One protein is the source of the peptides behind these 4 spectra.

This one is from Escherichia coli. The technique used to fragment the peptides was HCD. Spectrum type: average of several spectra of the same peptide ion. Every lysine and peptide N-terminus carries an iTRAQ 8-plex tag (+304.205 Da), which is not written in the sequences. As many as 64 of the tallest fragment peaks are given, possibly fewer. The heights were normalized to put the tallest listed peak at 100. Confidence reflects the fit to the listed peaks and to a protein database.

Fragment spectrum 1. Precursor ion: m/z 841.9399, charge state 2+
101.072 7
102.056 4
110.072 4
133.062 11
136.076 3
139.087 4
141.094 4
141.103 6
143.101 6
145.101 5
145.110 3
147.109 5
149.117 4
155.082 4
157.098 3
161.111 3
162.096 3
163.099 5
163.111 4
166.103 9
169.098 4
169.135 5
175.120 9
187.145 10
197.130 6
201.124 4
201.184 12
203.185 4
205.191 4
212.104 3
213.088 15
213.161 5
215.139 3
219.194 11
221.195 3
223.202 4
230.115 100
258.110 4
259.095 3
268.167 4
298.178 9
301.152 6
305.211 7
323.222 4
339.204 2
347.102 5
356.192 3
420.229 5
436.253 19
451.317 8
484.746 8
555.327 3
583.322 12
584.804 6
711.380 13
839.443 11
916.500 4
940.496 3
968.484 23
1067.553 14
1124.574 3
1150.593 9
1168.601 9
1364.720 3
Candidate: MFQQEVTITAPN
Match probability: 99%
Assigned peaks:
133.062 → y1 +N
230.115 → y2 +P
301.152 → y3 +A
436.253 → b1 +M
583.322 → b2 +F
711.380 → b3 +Q
839.443 → b4 +Q
968.484 → b5 +E
1067.553 → b6 +V
1168.601 → b7 +T
212.104 → y2-18
213.088 → y2-17
1150.593 → b7-18
1364.720 → b9-18
555.327 → a2
940.496 → a5
141.103 → int(AP-28)
169.098 → int(AP)
187.145 → int(TI-28)
197.130 → int(TI-18)
201.124 → int(VT)
215.139 → int(TI)
258.110 → int(QE)
101.072 → Q immonium
102.056 → E immonium
305.211 → whole tag

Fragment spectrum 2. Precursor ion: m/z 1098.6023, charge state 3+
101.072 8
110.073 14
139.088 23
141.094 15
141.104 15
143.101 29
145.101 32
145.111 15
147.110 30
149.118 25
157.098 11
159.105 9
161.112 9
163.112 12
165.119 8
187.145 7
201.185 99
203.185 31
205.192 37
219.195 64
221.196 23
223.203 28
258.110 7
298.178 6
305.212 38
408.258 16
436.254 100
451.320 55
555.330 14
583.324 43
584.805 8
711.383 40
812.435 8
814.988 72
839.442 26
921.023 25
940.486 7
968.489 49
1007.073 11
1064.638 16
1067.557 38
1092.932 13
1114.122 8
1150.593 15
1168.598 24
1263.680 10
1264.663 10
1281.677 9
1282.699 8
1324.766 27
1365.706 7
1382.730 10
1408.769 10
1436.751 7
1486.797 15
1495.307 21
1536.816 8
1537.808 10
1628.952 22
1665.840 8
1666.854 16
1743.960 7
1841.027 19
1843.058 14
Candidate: MFQQEVTITAPN[+0.9840]GLHTRPAAQFVK
Match probability: 99%
Assigned peaks:
451.320 → y1 +K
1064.638 → y7
1628.952 → y12
814.988 → y12^2+
1743.960 → y13 +N[+0.9840]
1841.027 → y14 +P
921.023 → y14^2+
1007.073 → y16^2+ +TA
1114.122 → y18^2+ +TI
436.254 → b1 +M
583.324 → b2 +F
711.383 → b3 +Q
839.442 → b4 +Q
968.489 → b5 +E
1067.557 → b6 +V
1168.598 → b7 +T
1281.677 → b8 +I
1382.730 → b9 +T
1665.840 → b12 +APN[+0.9840]
1150.593 → b7-18
1263.680 → b8-18
1264.663 → b8-17
1365.706 → b9-17
1436.751 → b10-17
408.258 → a1
555.330 → a2
940.486 → a5
1092.932 → precursor-17^3+
258.110 → int(QE)
101.072 → Q immonium
110.073 → H immonium
305.212 → whole tag
1282.699 → b8 M+1
1666.854 → b12 M+1

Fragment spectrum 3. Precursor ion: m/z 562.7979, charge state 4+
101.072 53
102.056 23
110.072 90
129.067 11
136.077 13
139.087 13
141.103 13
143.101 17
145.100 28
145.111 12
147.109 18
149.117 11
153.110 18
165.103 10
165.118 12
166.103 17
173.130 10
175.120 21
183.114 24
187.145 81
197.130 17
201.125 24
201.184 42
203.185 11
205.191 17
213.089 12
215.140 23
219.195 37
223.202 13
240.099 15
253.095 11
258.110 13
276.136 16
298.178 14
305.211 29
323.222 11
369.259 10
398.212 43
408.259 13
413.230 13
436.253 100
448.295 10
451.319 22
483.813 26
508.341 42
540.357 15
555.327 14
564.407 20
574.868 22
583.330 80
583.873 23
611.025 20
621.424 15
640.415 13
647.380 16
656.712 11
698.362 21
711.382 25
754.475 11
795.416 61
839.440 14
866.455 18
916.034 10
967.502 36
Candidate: MFQQEVTITAPN[+0.9840]GLHTR
Match probability: 99%
Assigned peaks:
175.120 → y1 +R
413.230 → y3 +HT
698.362 → y6 +N[+0.9840]GL
795.416 → y7 +P
398.212 → y7^2+
866.455 → y8 +A
967.502 → y9 +T
436.253 → b1 +M
583.330 → b2 +F
711.382 → b3 +Q
839.440 → b4 +Q
408.259 → a1
555.327 → a2
101.072 → Q immonium
102.056 → E immonium
110.072 → H immonium
305.211 → whole tag

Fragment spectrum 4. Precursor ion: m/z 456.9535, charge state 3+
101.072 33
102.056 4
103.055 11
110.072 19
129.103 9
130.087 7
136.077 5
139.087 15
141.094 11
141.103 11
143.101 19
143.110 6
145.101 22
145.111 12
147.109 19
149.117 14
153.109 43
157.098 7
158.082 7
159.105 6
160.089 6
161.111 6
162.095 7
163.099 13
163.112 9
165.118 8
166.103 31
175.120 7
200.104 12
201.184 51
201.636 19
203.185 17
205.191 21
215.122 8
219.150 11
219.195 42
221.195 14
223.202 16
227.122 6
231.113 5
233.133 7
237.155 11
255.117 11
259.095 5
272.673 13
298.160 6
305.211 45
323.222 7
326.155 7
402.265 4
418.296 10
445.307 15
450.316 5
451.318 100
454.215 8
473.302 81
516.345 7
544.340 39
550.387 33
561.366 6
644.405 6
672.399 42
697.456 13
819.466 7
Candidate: PAAQFVK
Match probability: 99%
Assigned peaks:
451.318 → y1 +K
550.387 → y2 +V
697.456 → y3 +F
402.265 → b1 +P
473.302 → b2 +A
544.340 → b3 +A
672.399 → b4 +Q
819.466 → b5 +F
445.307 → a2
516.345 → a3
644.405 → a4
101.072 → Q immonium
305.211 → whole tag

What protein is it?
Phosphocarrier protein HPr (ptsH, P0AA04).

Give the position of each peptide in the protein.
MFQQEVTITAPN (1-12), MFQQEVTITAPNGLHTR (1-17), MFQQEVTITAPNGLHTRPAAQFVK (1-24), PAAQFVK (18-24).

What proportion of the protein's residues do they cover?
24 out of 85 residues (28%).